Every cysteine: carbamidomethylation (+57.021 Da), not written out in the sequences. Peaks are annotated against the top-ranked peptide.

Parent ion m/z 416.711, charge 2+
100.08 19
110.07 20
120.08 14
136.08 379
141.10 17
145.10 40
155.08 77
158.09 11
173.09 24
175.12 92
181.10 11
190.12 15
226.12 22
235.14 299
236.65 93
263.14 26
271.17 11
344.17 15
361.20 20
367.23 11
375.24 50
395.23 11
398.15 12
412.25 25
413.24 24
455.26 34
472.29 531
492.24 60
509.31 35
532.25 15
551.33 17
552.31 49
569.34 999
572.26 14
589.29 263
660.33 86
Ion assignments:
175.12 → y(1) +R
361.20 → y(2) +W
492.24 → y(3) +M
589.29 → y(4) +P
660.33 → y(5) +A
173.09 → b(2) +AT
158.09 → y(1)-NH3
344.17 → y(2)-NH3
572.26 → y(4)-NH3
155.08 → b(2)-H2O
226.12 → b(3)-H2O
145.10 → a(2)
Putative peptide: ATAPMWR
Conf.: confident, 99%
Elemental formula: C37H57N11O9S
Theoretical neutral mass: 831.4061 Da
Matched intensity: 21%
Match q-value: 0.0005
Observed mass: 831.407 Da

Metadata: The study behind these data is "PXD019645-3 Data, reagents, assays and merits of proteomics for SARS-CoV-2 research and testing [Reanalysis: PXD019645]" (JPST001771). Recorded for this sample: material: cells. Protein digestion was performed with trypsin. Instrument for these spectra: Orbitrap Fusion Lumos.